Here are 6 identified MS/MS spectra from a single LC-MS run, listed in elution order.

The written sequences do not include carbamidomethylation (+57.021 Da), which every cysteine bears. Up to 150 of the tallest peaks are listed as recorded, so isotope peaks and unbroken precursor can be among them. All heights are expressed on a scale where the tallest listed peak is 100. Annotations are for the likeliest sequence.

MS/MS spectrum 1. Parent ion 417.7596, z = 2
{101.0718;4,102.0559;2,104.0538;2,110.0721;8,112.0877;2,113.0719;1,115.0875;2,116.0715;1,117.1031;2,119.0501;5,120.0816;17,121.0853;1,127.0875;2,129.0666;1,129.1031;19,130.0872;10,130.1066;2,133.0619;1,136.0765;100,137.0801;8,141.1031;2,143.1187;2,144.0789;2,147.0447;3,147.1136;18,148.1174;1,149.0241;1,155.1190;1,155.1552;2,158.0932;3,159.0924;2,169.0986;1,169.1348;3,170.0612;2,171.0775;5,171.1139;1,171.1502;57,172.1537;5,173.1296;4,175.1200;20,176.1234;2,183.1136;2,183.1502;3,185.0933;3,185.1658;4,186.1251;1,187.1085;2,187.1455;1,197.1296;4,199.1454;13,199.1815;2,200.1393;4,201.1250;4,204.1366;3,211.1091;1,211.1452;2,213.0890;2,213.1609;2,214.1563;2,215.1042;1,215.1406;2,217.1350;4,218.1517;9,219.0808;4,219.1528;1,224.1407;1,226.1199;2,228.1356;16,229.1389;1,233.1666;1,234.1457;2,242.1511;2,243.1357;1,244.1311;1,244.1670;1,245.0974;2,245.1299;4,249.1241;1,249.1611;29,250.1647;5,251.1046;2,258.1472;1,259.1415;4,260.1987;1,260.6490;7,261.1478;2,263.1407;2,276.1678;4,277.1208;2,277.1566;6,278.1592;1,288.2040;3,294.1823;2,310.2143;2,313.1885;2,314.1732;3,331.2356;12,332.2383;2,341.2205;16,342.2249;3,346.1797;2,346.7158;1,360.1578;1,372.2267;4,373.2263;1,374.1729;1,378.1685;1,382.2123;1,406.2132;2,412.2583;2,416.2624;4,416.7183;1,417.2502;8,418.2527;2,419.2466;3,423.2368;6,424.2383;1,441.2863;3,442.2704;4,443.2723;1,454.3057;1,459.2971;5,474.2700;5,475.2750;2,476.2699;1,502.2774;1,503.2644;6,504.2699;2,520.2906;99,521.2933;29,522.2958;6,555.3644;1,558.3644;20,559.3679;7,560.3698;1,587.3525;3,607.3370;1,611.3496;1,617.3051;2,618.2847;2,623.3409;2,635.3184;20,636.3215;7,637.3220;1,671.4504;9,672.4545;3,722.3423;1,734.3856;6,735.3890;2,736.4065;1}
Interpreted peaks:
147.1136: y1 +K
218.1517: y2 +A
331.2356: y3 +L
459.2971: y4 +Q
558.3644: y5 +V
671.4504: y6 +L
277.1566: b2 +YL
129.1031: y1-H2O
130.0872: y1-NH3
200.1393: y2-H2O
201.1250: y2-NH3
441.2863: y4-H2O
442.2704: y4-NH3
249.1611: a2
313.1885: int QLA
341.2205: int LVQ
412.2583: int VQLA
454.3057: int LVQL
101.0718: Imm-Q
136.0765: Imm-Y
130.1066: y1-H2O isotope
137.0801: Imm-Y isotope
148.1174: y1 isotope
219.1528: y2 isotope
250.1647: a2 isotope
278.1592: b2 isotope
332.2383: y3 isotope
342.2249: int LVQ isotope
443.2723: y4-NH3 isotope
559.3679: y5 isotope
560.3698: y5 2nd isotope
672.4545: y6 isotope
Suggested sequence: YLVQLAK
Reliability: almost certain
Alternatives: none close
Elemental formula: C40H67N9O10
Bonds covered: 6 of 6

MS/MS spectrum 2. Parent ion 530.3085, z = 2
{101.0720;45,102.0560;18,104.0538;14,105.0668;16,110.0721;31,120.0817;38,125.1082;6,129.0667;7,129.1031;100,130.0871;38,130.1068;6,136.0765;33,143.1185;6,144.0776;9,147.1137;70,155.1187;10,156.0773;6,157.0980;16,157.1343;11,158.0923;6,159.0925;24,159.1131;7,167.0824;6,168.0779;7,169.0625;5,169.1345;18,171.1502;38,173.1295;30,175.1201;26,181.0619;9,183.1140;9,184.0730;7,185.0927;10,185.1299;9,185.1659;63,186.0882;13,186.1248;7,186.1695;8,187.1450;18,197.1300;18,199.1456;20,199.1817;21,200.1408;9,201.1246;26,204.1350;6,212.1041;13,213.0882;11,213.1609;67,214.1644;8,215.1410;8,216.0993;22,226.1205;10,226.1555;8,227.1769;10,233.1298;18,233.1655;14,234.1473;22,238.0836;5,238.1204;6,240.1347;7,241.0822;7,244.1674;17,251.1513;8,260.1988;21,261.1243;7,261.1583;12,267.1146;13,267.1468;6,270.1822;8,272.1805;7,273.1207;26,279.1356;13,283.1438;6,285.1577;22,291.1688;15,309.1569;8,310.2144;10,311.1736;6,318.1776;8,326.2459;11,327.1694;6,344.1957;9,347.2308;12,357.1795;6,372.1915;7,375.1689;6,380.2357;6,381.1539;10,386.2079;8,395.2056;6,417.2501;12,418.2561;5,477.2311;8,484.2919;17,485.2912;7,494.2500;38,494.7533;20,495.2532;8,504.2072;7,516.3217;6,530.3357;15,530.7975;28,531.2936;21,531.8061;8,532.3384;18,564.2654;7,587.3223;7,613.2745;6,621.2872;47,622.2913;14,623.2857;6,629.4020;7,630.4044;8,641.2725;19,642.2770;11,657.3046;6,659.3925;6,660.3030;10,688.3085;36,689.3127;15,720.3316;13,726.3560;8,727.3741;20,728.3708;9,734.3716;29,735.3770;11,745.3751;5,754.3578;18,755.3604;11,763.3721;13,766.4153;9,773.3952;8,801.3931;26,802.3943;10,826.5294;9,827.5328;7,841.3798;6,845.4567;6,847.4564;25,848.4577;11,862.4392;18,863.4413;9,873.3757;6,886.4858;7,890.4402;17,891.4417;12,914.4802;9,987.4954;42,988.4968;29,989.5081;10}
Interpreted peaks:
147.1137: y1 +K
204.1350: y2 +G
291.1688: y3 +S
477.2311: y5 +GE
564.2654: y6 +S
621.2872: y7 +G
734.3716: y8 +L
847.4564: y9 +L
213.1609: b2 +VL
326.2459: b3 +L
129.1031: y1-H2O
130.0871: y1-NH3
186.1248: y2-H2O
185.1659: a2
102.0560: Imm-E
130.1068: y1-H2O isotope
186.1695: a2 isotope
214.1644: b2 isotope
622.2913: y7 isotope
735.3770: y8 isotope
848.4577: y9 isotope
Suggested sequence: VLLLGSGESGK
Reliability: almost certain
Alternatives: none close
Elemental formula: C46H82N12O16
Bonds covered: 8 of 10
Apparently also in the isolation window: LSQGVLPYNEHLSK, 3+, precursor 528.95. Ions: b2 201.1246, y2 234.1473, y3 347.2308, b4 386.2079, y4 484.2919, y6 727.3741, y7 890.4402, y8 987.4954

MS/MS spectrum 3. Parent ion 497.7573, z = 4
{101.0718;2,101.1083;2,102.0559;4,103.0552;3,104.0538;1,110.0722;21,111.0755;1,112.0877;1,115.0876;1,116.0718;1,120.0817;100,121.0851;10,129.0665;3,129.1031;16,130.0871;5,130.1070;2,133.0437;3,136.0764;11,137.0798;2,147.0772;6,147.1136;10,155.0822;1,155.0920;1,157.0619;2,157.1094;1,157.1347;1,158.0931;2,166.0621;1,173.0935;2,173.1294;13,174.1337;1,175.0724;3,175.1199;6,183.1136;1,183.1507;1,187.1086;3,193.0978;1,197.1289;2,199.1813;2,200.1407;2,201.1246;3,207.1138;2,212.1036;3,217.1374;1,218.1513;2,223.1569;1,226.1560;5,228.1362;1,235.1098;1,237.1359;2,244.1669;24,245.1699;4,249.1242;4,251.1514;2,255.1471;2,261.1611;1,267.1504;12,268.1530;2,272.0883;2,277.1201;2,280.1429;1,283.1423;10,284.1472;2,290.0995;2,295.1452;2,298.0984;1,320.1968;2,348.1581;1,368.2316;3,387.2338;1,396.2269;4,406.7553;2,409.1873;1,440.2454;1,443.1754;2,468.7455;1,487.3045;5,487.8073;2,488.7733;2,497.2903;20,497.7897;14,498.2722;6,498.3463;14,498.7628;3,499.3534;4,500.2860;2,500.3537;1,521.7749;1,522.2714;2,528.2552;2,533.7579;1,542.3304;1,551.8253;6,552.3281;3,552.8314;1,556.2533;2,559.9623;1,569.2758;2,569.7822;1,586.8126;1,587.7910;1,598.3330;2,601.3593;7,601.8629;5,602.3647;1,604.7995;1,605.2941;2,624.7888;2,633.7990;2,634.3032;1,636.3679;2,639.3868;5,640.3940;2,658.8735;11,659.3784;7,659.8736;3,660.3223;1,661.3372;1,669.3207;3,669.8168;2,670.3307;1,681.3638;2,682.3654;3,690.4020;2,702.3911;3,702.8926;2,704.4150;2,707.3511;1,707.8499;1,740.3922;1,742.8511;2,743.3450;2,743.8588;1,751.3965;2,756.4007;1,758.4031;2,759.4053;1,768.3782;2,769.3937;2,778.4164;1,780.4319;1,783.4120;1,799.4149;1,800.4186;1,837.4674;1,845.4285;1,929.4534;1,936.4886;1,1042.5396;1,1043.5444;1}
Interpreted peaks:
147.1136: y1 +K
244.1669: y2 +P
542.3304: y6
639.3868: y7 +P
320.1968: y7²⁺
799.4149: y8 +C
936.4886: y9 +H
468.7455: y9²⁺
586.8126: y11²⁺ +HV
522.2714: y15³⁺
295.1452: b2 +FF
129.1031: y1-H2O
130.0871: y1-NH3
226.1560: y2-H2O
267.1504: a2
101.0718: int GA-CO
129.0665: int GA
155.0822: int PG
212.1036: int PGG
223.1569: int HI-CO
237.1359: int HV
249.1242: int FE-CO
251.1514: int HI
277.1201: int FE
280.1429: int AAH
283.1423: int PGGA
298.0984: int HC
348.1581: int FEA
396.2269: int PGGAI
409.1873: int EAAH
101.1083: Imm-K
102.0559: Imm-E
110.0722: Imm-H
120.0817: Imm-F
133.0437: Imm-C(cam)
111.0755: Imm-H isotope
121.0851: Imm-F isotope
130.1070: y1-H2O isotope
245.1699: y2 isotope
268.1530: a2 isotope
284.1472: int PGGA isotope
640.3940: y7 isotope
800.4186: y8 isotope
Suggested sequence: FFEAAHIHVHCPGGAIPK
Reliability: almost certain
Alternatives: none close
Elemental formula: C92H134N26O22S
Bonds covered: 9 of 17

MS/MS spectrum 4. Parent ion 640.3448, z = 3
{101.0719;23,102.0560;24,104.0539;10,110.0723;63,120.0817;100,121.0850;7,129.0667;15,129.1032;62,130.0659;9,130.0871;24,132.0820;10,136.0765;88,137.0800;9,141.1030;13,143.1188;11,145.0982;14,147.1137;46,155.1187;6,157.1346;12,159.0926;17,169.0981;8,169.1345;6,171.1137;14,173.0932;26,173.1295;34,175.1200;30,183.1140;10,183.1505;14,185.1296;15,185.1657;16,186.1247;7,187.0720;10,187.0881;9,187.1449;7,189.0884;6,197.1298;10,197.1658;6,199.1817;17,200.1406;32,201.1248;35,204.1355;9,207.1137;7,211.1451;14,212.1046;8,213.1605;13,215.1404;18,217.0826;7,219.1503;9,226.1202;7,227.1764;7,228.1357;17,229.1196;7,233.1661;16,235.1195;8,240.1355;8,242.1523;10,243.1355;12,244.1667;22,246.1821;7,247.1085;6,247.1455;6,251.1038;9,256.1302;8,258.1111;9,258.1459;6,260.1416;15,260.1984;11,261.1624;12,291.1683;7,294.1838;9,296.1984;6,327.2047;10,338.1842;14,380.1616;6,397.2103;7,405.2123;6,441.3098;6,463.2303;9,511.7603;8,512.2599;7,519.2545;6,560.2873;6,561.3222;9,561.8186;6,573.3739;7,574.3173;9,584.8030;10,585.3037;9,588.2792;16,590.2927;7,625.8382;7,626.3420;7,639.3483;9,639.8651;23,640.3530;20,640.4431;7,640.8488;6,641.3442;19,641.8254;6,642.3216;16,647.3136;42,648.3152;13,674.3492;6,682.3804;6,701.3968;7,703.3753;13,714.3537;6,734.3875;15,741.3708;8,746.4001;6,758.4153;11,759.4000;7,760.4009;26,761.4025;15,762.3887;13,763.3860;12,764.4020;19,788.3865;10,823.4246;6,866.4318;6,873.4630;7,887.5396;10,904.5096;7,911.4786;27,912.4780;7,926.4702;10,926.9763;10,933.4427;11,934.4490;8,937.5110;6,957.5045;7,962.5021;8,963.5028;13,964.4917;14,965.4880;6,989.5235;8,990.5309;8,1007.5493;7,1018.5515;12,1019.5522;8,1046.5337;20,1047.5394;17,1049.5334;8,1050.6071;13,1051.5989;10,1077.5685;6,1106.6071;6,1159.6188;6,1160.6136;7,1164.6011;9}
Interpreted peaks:
147.1137: y1 +K
204.1355: y2 +G
291.1683: y3 +S
405.2123: y4 +N
519.2545: y5 +N
590.2927: y6 +A
647.3136: y7 +G
760.4009: y8 +L
588.2792: b5
933.4427: b8 +PTF
1046.5337: b9 +L
1159.6188: b10 +I
129.1032: y1-H2O
130.0871: y1-NH3
186.1247: y2-H2O
560.2873: a5
242.1523: int LGA
110.0723: Imm-H
120.0817: Imm-F
136.0765: Imm-Y
121.0850: Imm-F isotope
137.0800: Imm-Y isotope
648.3152: y7 isotope
761.4025: y8 isotope
934.4490: b8 isotope
1047.5394: b9 isotope
1160.6136: b10 isotope
Suggested sequence: SSLYHPTFLILGANNSGK
Reliability: highly likely
Alternatives: none close
Elemental formula: C87H135N23O26
Bonds covered: 11 of 17

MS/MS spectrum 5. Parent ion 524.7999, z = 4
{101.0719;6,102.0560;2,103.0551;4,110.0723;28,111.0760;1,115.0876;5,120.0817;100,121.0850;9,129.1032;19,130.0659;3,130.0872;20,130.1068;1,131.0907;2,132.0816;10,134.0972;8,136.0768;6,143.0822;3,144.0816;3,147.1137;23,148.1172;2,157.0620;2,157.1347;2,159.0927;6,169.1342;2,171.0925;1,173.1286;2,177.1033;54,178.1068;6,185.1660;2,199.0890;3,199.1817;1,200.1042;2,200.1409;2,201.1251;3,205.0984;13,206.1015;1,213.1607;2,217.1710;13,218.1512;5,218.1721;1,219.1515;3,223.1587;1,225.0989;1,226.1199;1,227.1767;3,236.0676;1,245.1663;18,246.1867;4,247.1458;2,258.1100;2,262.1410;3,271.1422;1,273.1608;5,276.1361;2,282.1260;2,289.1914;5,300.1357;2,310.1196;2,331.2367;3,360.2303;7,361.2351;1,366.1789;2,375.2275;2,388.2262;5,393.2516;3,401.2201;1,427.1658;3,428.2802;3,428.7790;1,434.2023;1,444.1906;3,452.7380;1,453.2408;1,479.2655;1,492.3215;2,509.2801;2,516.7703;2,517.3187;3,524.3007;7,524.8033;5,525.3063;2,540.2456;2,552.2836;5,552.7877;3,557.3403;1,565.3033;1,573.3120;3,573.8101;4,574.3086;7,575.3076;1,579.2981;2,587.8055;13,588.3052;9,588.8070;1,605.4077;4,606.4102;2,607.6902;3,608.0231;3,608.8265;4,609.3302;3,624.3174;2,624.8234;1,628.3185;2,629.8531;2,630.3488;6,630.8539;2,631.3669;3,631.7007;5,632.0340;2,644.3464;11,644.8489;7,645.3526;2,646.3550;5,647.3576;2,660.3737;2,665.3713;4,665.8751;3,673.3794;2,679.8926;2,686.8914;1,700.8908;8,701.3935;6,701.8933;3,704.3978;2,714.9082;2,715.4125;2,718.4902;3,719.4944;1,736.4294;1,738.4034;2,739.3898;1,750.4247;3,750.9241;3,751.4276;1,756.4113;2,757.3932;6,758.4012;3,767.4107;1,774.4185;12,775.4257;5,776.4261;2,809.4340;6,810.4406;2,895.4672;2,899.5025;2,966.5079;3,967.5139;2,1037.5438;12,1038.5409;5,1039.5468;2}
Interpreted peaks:
147.1137: y1 +K
393.2516: y3 +FV
492.3215: y4 +V
605.4077: y5 +L
718.4902: y6 +L
428.2802: y7²⁺ +H
607.6902: y16³⁺
631.3669: y17³⁺ +A
205.0984: b2 +GF
276.1361: b3 +A
129.1032: y1-H2O
130.0872: y1-NH3
177.1033: a2
524.8033: prec⁴⁺
115.0876: int AA-CO
143.0822: int AA
185.1660: int LV-CO
199.1817: int LL-CO
200.1042: int AQ
213.1607: int LV
219.1515: int VF-CO
227.1767: int LL
247.1458: int VF
271.1422: int AAQ
360.2303: int LVF
366.1789: int LDH
479.2655: int LDHL
101.0719: Imm-Q
110.0723: Imm-H
120.0817: Imm-F
111.0760: Imm-H isotope
121.0850: Imm-F isotope
130.1068: y1-H2O isotope
131.0907: y1-NH3 isotope
148.1172: y1 isotope
178.1068: a2 isotope
206.1015: b2 isotope
361.2351: int LVF isotope
428.7790: y7²⁺ isotope
606.4102: y5 isotope
608.0231: y16³⁺ isotope
631.7007: y17³⁺ isotope
632.0340: y17³⁺ 2nd isotope
719.4944: y6 isotope
Suggested sequence: GFAAQIRPGDLDHLLVFVK
Reliability: highly likely
Alternatives: none close
Elemental formula: C98H154N26O25
Bonds covered: 8 of 18

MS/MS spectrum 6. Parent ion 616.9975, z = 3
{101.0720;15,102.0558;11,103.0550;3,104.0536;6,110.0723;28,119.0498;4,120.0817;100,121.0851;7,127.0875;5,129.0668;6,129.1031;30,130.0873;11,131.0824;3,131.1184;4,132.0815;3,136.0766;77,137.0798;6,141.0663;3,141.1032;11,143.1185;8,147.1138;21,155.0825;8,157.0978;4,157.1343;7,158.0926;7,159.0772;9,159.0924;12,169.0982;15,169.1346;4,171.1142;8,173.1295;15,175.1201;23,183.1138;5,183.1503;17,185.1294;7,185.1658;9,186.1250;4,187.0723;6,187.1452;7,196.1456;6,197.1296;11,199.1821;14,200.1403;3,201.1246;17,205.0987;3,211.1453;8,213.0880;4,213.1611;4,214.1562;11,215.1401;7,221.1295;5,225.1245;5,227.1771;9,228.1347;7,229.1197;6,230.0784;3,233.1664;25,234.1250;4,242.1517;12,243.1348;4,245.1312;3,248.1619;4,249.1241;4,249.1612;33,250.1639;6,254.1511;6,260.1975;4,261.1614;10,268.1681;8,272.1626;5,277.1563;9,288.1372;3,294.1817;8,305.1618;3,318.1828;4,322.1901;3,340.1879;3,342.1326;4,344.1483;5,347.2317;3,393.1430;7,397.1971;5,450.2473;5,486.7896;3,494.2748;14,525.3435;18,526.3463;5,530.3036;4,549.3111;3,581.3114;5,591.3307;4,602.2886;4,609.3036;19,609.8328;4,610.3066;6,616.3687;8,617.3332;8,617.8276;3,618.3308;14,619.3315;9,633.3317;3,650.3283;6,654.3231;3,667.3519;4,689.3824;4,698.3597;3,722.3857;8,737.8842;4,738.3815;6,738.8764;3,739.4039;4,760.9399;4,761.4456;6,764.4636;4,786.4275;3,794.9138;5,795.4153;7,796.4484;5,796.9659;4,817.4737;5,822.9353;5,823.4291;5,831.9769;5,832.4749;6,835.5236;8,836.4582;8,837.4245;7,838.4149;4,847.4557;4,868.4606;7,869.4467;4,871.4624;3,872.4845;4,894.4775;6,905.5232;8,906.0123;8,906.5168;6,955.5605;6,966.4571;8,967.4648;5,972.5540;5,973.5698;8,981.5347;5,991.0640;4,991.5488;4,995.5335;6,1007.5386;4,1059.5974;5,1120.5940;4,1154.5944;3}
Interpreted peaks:
175.1201: y1 +R
764.4636: y6
486.7896: y8²⁺ +HA
1059.5974: y9 +S
530.3036: y9²⁺
738.3815: y12²⁺ +DDW
794.9138: y13²⁺ +L
868.4606: y14²⁺ +F
261.1614: b2 +LF
158.0926: y1-NH3
233.1664: a2
344.1483: int LDD
110.0723: Imm-H
120.0817: Imm-F
136.0766: Imm-Y
159.0924: Imm-W
121.0851: Imm-F isotope
137.0798: Imm-Y isotope
738.8764: y12²⁺ isotope
795.4153: y13²⁺ isotope
Suggested sequence: LFLDDWSHASYIIIR
Reliability: highly likely
Alternatives: none close
Elemental formula: C88H129N21O23
Bonds covered: 7 of 14

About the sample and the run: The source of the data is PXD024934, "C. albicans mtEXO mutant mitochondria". organism=Candida albicans. The sample: material: isolated mitochondria; extract: FASP trypsin digest. Digest: trypsin. Instrument and fragmentation method: LTQ Orbitrap Elite, HCD.